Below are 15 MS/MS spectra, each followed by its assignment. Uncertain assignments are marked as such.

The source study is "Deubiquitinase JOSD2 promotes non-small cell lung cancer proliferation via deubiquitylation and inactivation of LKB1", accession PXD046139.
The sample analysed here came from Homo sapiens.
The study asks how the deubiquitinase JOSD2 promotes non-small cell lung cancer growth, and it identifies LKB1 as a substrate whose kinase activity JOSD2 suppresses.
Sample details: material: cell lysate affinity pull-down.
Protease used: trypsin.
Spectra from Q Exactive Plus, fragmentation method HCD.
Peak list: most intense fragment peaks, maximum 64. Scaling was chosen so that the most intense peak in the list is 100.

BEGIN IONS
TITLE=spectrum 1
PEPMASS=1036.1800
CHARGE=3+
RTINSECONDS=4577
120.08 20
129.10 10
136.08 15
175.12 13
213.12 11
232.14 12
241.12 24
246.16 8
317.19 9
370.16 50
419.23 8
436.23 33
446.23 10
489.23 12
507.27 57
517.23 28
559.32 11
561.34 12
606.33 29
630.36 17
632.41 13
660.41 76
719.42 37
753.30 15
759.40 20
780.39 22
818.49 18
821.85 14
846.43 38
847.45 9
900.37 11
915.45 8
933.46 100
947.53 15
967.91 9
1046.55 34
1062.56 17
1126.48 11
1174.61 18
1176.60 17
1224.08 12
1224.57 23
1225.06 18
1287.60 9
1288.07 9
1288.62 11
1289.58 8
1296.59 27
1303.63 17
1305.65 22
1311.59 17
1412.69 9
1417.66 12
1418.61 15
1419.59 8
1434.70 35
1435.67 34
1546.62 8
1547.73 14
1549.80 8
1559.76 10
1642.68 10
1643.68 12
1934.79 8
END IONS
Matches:
1) KITAFVPND(-h2o)GC(cam)LNFIEENDEVLVAGFGR | 0.80
Neutral mass: 3105.518 Da
Fragment ions:
mz,ion
175.12,y1+
232.14,y2+
436.23,y4+
507.27,y5+
606.33,y6+
719.42,y7+
818.49,y8+
947.53,y9+
1062.56,y10+
1176.60,y11+
1305.65,y12+
1434.70,y13+
1224.08,y22++
561.34,b5+
660.41,b6+
1412.69,b13+
1559.76,b14+
780.39,b14++
1288.62,y12-NH3+
1417.66,y13-NH3+
632.41,a6+
419.23,int TAFV
120.08,immonium F
1224.57,y22++ iso1

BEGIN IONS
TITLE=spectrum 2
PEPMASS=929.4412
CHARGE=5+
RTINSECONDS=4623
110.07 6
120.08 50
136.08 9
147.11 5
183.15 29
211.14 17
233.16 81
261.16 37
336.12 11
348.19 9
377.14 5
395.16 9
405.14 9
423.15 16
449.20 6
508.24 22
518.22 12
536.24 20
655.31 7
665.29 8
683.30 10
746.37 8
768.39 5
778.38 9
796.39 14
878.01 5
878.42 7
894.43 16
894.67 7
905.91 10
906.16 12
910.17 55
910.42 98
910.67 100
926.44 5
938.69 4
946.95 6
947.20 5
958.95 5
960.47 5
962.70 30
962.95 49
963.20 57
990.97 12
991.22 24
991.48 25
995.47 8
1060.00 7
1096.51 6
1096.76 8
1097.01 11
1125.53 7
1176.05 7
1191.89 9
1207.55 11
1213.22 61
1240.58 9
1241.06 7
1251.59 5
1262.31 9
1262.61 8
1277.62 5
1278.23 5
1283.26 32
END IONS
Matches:
1) FLSN(deam)GYIPIPGQQDKDNFQETMEAMHIM(ox)GFSHEEILSMLK | 0.40
2) FLSN(deam)GYIPIPGQQDKDNFQETMEAMHIMGFSHEEILSM(ox)LK | 0.40
3) FLSN(deam)GYIPIPGQQDKDNFQETMEAM(ox)HIMGFSHEEILSMLK | 0.05
Localization is not certain.
Neutral mass: 4642.170 Da
Fragment ions, assuming the first:
mz,ion
147.11,y1+
894.43,y15++
995.47,y17++
1060.00,y18++
1125.53,y19++
1176.05,y20++
1240.58,y21++
1213.22,y31+++
1283.26,y33+++
261.16,b2+
348.19,b3+
683.30,b6+
796.39,b7+
665.29,b6-H2O+
778.38,b7-H2O+
233.16,a2+
655.31,a6+
768.39,a7+
336.12,int N(deam)GY
377.14,int DNF
423.15,int SN(deam)GY
449.20,int N(deam)GYI
110.07,immonium H
120.08,immonium F
136.08,immonium Y

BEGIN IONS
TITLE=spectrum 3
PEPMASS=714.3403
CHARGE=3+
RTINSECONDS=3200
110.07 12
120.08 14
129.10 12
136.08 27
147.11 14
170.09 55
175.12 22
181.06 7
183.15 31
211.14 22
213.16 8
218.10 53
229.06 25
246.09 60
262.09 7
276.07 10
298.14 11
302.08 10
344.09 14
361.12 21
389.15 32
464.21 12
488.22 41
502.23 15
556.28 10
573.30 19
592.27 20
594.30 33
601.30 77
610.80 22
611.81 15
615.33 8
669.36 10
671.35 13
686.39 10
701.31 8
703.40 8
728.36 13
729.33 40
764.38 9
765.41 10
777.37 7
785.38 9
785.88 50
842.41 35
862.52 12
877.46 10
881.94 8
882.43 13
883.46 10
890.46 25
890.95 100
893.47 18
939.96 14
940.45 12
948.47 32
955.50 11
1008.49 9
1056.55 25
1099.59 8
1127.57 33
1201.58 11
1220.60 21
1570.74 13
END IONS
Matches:
1) NMDPLNDN(deam)VATLLHQSSDR | 0.45
2) NMDPLN(deam)DNVATLLHQSSDR | 0.40
Localization is not certain.
Neutral mass: 2139.999 Da
Fragment ions, assuming the first:
mz,ion
175.12,y1+
464.21,y4+
592.27,y5+
729.33,y6+
842.41,y7+
955.50,y8+
1056.55,y9+
1127.57,y10+
671.35,y12++
1570.74,y14+
785.88,y14++
890.95,y16++
594.30,y16+++
948.47,y17++
246.09,b2+
361.12,b3+
777.37,y14-NH3++
881.94,y16-H2O++
882.43,y16-NH3++
229.06,b2-NH3+
344.09,b3-NH3+
218.10,a2+
183.15,int PL-CO
211.14,int PL
110.07,immonium H

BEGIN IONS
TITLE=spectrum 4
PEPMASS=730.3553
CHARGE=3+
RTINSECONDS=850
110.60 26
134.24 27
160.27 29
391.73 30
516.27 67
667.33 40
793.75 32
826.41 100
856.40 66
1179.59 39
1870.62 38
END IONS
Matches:
1) HHLQPENPGPGGAAPSLEQN(-nh3)R | 0.30
2) HHLQPENPGPGGAAPSLEQ(-nh3)NR | 0.10
Localization is not certain.
Neutral mass: 2188.044 Da
Fragment ions, assuming the first:
mz,ion
826.41,y7+
667.33,y14++
516.27,b4+

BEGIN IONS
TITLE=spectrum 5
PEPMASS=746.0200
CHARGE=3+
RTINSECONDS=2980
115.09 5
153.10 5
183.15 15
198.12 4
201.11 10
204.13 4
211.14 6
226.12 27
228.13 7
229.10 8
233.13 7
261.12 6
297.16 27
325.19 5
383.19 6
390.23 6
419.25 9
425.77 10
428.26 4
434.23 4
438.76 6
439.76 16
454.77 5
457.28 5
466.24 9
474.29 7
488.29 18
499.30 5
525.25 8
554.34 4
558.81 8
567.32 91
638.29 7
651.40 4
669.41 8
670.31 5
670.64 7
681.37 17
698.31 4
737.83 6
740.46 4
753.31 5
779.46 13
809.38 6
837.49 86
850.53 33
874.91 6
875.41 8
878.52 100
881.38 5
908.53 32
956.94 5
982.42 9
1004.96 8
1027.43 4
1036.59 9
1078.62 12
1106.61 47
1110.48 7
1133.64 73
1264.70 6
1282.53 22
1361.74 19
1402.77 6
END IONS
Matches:
1) INPYMSSPC(cam)HIEM(ox)ILTEK(cam) | 0.20
2) INPYMSSPC(cam)HIEM(ox)ILTE(cam)K | 0.15
Localization is not certain.
Neutral mass: 2235.038 Da
Fragment ions, assuming the first:
mz,ion
204.13,y1+
434.23,y3+
809.38,y13++
874.91,y14++
1004.96,y16++
670.31,y16+++
228.13,b2+
325.19,b3+
670.64,y16+++ iso1
875.41,y14++ iso1

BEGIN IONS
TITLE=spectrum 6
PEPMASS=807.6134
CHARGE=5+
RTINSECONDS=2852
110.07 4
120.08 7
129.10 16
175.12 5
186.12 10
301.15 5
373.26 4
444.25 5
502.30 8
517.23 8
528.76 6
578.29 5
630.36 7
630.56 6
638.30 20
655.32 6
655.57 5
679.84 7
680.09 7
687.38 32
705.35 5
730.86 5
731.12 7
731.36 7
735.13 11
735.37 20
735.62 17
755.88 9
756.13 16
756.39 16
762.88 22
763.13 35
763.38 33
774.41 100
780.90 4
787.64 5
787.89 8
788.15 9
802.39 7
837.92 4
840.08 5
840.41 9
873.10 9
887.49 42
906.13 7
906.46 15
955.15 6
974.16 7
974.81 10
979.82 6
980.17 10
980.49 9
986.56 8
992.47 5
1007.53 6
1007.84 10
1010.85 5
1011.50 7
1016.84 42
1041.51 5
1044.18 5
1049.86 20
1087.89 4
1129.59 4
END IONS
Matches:
1) GKDTN(deam)GSQFFITTKPTPHLDGHHVVFGQVISGQEVVR | 0.75
Neutral mass: 4033.031 Da
Fragment ions:
mz,ion
175.12,y1+
373.26,y3+
502.30,y4+
630.36,y5+
687.38,y6+
774.41,y7+
887.49,y8+
444.25,y8++
986.56,y9+
186.12,b2+
301.15,b3+
517.23,b5+
840.08,b23+++
873.10,b24+++
906.13,b25+++
955.15,b26+++
974.16,b27+++
1016.84,b28+++
1049.86,b29+++
110.07,immonium H
120.08,immonium F
906.46,b25+++ iso1

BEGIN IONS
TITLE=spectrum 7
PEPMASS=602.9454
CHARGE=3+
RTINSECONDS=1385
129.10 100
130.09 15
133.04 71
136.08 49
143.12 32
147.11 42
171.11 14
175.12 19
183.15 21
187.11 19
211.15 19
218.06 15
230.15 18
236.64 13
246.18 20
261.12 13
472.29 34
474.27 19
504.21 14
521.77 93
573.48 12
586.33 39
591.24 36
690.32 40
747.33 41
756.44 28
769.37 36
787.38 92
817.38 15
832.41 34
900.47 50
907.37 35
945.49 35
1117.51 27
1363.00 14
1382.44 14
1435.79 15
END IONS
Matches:
1) KMEDSVGC(cam)LET(-h2o)AEEVK | 0.30
2) KMEDSVGC(cam)LE(-h2o)TAEEVK | 0.20
3) KMEDSVGC(cam)LETAE(-h2o)EVK | 0.20
4) KMEDSVGC(cam)LETAEE(-h2o)VK | 0.20
Localization is not certain.
Neutral mass: 1805.814 Da
Fragment ions, assuming the first:
mz,ion
147.11,y1+
246.18,y2+
787.38,y7+
900.47,y8+
1117.51,y10+
504.21,b4+
591.24,b5+
690.32,b6+
747.33,b7+
907.37,b8+
129.10,y1-H2O+
130.09,y1-NH3+
769.37,y7-H2O+
133.04,immonium C(cam)

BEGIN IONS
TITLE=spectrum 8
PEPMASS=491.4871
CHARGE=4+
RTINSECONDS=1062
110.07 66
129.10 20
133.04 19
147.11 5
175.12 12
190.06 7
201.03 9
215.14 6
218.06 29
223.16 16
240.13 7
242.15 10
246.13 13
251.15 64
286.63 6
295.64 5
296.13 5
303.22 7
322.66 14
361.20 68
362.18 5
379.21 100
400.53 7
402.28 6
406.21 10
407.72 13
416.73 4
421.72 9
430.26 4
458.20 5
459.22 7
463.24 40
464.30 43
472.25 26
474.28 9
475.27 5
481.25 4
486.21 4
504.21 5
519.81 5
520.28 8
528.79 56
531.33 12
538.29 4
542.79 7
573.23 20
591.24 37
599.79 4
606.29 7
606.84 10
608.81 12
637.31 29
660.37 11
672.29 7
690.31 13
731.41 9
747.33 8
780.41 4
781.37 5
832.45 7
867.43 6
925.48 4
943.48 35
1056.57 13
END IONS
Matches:
1) KMEDSVGC(cam)LE(-h2o)TAEEVKR | 0.55
2) KMEDSVGC(cam)LET(-h2o)AEEVKR | 0.30
Localization is not certain.
Neutral mass: 1961.919 Da
Fragment ions, assuming the first:
mz,ion
175.12,y1+
303.22,y2+
402.28,y3+
531.33,y4+
660.37,y5+
731.41,y6+
832.45,y7+
416.73,y7++
943.48,y8+
472.25,y8++
1056.57,y9+
528.79,y9++
608.81,y10++
406.21,y10+++
637.31,y11++
504.21,b4+
591.24,b5+
690.31,b6+
747.33,b7+
407.72,y7-H2O++
925.48,y8-H2O+
463.24,y8-H2O++
520.28,y9-NH3++
599.79,y10-H2O++
486.21,b4-H2O+
573.23,b5-H2O+
672.29,b6-H2O+
190.06,int GC(cam)-CO
218.06,int GC(cam)
133.04,immonium C(cam)

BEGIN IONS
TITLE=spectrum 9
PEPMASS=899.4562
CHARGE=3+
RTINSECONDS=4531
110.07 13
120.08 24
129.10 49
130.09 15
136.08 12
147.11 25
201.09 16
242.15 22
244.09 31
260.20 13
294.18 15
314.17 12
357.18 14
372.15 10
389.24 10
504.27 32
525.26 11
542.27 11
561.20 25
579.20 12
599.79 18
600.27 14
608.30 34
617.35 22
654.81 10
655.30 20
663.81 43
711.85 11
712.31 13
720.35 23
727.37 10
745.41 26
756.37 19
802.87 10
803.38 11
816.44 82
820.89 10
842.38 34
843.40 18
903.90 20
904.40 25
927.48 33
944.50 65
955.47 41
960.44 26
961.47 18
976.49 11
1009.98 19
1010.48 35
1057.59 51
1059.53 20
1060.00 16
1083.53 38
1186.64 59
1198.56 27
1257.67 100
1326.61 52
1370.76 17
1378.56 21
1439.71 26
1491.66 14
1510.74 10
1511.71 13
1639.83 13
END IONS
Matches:
1) KLD(-h2o)GETTDLQDQIAELQAQIDELK | 0.35
2) KLDGE(-h2o)TTDLQDQIAELQAQIDELK | 0.25
3) KLDGET(-h2o)TDLQDQIAELQAQIDELK | 0.20
Localization is not certain.
Neutral mass: 2695.347 Da
Fragment ions, assuming the first:
mz,ion
147.11,y1+
260.20,y2+
389.24,y3+
504.27,y4+
617.35,y5+
745.41,y6+
816.44,y7+
944.50,y8+
1057.59,y9+
1186.64,y10+
1257.67,y11+
1370.76,y12+
525.26,b5+
727.37,b7+
842.38,b8+
955.47,b9+
1083.53,b10+
542.27,b10++
1198.56,b11+
599.79,b11++
1326.61,b12+
663.81,b12++
1439.71,b13+
720.35,b13++
1510.74,b14+
976.49,b18++
129.10,y1-H2O+
130.09,y1-NH3+
927.48,y8-NH3+
608.30,b6-H2O+
654.81,b12-H2O++
655.30,b12-NH3++
711.85,b13-NH3++
201.09,int AE
242.15,int LQ
244.09,int QD
314.17,int IAE
372.15,int QDQ

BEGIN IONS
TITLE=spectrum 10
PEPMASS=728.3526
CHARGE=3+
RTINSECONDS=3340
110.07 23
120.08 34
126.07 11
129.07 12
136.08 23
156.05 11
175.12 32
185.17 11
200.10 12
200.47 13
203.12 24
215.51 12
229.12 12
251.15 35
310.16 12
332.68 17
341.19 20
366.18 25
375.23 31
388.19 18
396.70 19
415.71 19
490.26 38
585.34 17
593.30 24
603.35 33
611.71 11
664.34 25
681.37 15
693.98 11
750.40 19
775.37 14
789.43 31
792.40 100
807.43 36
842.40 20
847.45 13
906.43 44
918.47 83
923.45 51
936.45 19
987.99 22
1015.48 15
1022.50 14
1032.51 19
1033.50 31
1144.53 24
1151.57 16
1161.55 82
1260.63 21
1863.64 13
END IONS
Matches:
1) LHDINAQMVED(-h2o)QGFLDSLR | 0.90
Theoretical neutral mass: 2182.0477 Da | Matched intensity: 75% | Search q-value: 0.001 | Neutral mass: 2182.036 Da | Residues the ladder does not order: L1-H2, I4-N5, D11-Q12, S17-L18
Fragment ions:
mz,ion
175.12,y1+
375.23,y3+
490.26,y4+
603.35,y5+
750.40,y6+
807.43,y7+
1032.51,y9+
1161.55,y10+
1260.63,y11+
251.15,b2+
366.18,b3+
593.30,b5+
664.34,b6+
332.68,b6++
792.40,b7+
396.70,b7++
923.45,b8+
1022.50,b9+
1151.57,b10+
585.34,y5-H2O+
789.43,y7-H2O+
918.47,y8-NH3+
1015.48,y9-NH3+
1144.53,y10-NH3+
775.37,b7-NH3+
388.19,b7-NH3++
906.43,b8-NH3+
200.10,int AQ
229.12,int DI
110.07,immonium H
120.08,immonium F

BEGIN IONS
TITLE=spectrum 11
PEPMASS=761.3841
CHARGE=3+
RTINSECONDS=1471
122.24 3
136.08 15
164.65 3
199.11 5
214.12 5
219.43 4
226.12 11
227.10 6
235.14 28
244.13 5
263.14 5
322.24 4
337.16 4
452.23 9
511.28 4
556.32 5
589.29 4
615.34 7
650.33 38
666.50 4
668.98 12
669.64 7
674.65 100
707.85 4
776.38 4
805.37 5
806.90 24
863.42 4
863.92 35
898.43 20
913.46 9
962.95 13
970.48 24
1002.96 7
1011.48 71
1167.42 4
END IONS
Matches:
1) GSVVNVNPTN(deam)TRPQSDTPEIR | 0.90
Theoretical neutral mass: 2281.1299 Da | Matched intensity: 49% | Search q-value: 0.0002 | Neutral mass: 2281.130 Da | Residues the ladder does not order: G1-V3, P8-T9, T11-D16, T17-R21
Fragment ions:
mz,ion
615.34,y5+
650.33,y11++
707.85,y12++
806.90,y14++
863.92,y15++
913.46,y16++
970.48,y17++
244.13,b3+
556.32,b6+
1011.48,y18-NH3++
226.12,b3-H2O+
199.11,int PT
214.12,int VN
227.10,int PE

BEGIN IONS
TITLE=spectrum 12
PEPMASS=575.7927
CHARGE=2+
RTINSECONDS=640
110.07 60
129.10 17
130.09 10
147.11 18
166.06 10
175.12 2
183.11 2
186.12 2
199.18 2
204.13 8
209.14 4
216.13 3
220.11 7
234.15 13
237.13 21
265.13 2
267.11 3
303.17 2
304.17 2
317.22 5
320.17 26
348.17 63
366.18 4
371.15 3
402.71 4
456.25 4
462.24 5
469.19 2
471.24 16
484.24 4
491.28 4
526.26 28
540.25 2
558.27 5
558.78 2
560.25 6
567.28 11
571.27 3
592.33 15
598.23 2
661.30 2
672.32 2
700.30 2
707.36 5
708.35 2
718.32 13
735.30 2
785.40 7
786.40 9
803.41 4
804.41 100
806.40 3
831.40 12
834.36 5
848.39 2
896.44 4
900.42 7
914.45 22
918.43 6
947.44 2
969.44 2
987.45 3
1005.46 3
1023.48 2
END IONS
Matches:
1) VHELN(-nh3)EEIGK | 0.60
Neutral mass: 1149.571 Da
Fragment ions:
mz,ion
147.11,y1+
204.13,y2+
317.22,y3+
672.32,y6+
785.40,y7+
914.45,y8+
526.26,y9++
237.13,b2+
366.18,b3+
834.36,b7+
947.44,b8+
129.10,y1-H2O+
130.09,y1-NH3+
186.12,y2-H2O+
896.44,y8-H2O+
348.17,b3-H2O+
558.27,b5-H2O+
987.45,b9-NH3+
209.14,a2+
567.28,precursor-NH3++
267.11,int HE
469.19,int ELN(-nh3)E
110.07,immonium H

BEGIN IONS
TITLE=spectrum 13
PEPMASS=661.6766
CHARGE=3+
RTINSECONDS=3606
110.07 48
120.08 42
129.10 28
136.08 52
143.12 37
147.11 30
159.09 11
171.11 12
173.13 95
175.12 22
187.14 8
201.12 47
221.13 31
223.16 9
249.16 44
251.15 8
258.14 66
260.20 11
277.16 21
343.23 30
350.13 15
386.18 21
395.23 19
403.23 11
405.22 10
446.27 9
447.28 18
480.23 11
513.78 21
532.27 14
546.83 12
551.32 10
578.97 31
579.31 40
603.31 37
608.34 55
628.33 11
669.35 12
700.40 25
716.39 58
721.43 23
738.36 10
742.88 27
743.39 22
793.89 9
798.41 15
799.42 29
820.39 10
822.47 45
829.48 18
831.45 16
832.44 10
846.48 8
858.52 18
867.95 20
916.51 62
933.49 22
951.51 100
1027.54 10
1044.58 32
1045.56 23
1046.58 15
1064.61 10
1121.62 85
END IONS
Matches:
1) TFHIFYQLLSGAGEHLK plus a sodium ion in place of a proton (+21.982 Da), site not determined | 0.90
Neutral mass: 1982.008 Da
Fragment ions:
mz,ion
147.11,y1+
260.20,y2+
820.39,y8+
933.49,y9+
669.35,y12++
742.88,y13++
799.42,y14++
867.95,y15++
578.97,y15+++
386.18,b3+
793.89,b14++
129.10,y1-H2O+
579.31,y11-NH3++
628.33,b5-H2O+
221.13,a2+
258.14,int LSG
405.22,int YQL
110.07,immonium H
120.08,immonium F
136.08,immonium Y

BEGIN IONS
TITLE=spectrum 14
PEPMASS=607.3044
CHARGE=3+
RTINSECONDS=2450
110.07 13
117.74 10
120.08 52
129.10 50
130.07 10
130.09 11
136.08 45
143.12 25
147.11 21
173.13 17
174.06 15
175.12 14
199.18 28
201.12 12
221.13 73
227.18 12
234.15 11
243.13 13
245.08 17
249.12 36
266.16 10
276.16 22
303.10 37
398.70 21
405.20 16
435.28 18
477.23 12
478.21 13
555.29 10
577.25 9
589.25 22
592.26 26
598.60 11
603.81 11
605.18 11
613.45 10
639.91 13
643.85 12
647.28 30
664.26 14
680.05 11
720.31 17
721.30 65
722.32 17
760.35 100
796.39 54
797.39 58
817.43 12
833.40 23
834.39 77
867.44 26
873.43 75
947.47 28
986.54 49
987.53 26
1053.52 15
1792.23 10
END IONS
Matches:
1) KMEEEILLLEDQN(deam)SK | 0.80
2) KMEEEILLLEDQ(deam)NSK | 0.20
Localization is not certain.
Neutral mass: 1818.891 Da
Fragment ions, assuming the first:
mz,ion
147.11,y1+
234.15,y2+
477.23,y4+
592.26,y5+
721.30,y6+
834.39,y7+
947.47,y8+
647.28,b5+
760.35,b6+
873.43,b7+
986.54,b8+
129.10,y1-H2O+
130.09,y1-NH3+

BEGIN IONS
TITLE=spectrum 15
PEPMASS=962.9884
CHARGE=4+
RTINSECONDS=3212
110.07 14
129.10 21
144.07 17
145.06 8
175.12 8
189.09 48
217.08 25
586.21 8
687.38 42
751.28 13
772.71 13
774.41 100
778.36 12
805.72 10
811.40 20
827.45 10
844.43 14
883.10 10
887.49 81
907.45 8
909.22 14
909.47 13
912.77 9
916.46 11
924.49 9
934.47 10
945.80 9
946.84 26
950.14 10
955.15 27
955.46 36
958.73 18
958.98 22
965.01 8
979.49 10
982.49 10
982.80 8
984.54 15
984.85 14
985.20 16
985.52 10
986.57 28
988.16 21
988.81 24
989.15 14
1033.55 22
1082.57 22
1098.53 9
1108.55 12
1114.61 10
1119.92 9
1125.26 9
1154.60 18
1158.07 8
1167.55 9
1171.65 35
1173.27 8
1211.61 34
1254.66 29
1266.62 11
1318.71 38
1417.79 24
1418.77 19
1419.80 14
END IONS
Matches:
1) DTN(deam)GSQFFITTKPTPHLDGHHVVFGQVISGQEVVR | 0.95
Theoretical neutral mass: 3847.9282 Da | Matched intensity: 68% | Neutral mass: 3847.924 Da | Residues the ladder does not order: D1-T2, G4-S5, T10-K12, P13-D18, G19-H20, G30-V34
Fragment ions:
mz,ion
175.12,y1+
687.38,y6+
774.41,y7+
887.49,y8+
986.57,y9+
1114.61,y10+
1171.65,y11+
1318.71,y12+
1417.79,y13+
827.45,y15++
924.49,y17++
1254.66,y23++
946.84,y26+++
984.54,y27+++
1033.55,y28+++
1082.57,y29+++
1125.26,y30+++
1173.27,y32+++
1211.61,y33+++
217.08,b2+
751.28,b7+
1098.53,b20++
778.36,b21+++
811.40,b22+++
844.43,b23+++
955.15,b26+++
988.16,b27+++
1154.60,y11-NH3+
586.21,b6-H2O+
189.09,a2+
958.73,precursor-NH3++++
145.06,int GS
110.07,immonium H
958.98,precursor-NH3++++ iso1